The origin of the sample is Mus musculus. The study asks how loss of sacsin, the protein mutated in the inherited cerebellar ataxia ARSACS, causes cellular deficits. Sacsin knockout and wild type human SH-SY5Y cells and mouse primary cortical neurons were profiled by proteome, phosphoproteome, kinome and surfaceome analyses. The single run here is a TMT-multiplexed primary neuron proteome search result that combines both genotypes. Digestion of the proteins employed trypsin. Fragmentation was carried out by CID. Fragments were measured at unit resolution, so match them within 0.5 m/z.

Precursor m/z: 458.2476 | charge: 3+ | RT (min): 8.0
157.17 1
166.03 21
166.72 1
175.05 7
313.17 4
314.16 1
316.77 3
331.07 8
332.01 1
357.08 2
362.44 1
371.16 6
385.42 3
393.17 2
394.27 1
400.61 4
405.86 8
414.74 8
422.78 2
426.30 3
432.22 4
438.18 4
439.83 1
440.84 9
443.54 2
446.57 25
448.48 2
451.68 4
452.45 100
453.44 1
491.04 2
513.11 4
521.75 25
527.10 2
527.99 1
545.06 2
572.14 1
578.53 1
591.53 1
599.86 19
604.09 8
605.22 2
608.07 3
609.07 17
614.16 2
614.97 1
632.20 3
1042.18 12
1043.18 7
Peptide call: [TMT6plex]-YPNHSVDRR - 0.99
Mods: a TMT 6/10/11-plex tag on the N-terminus
Formula: C56[13C]4H94N19[15N]O17
Share of listed intensity explained: 67%
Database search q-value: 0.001
Species: Mus musculus
Neutral mass: 1371.721 Da
Stretches of unproven order: Y1-N3, V6-D7
Ions assigned:
| m/z | ion |
|---|---|
| 166.03 | y(2)^2 |
| 175.05 | y(1) |
| 313.17 | y(2)-18 |
| 316.77 | y(5)^2 |
| 331.07 | y(2) |
| 371.16 | b(4)^2 |
| 385.42 | y(6)^2 |
| 414.74 | b(5)^2 |
| 452.45 | precursor-18^3 |
| 521.75 | b(7)^2 |
| 545.06 | y(4) |
| 599.86 | b(8)^2 |
| 604.09 | b(3) |
| 605.22 | b(3) isotope |
| 632.20 | y(5) |
| 1042.18 | b(7) |
| 1043.18 | b(7) isotope |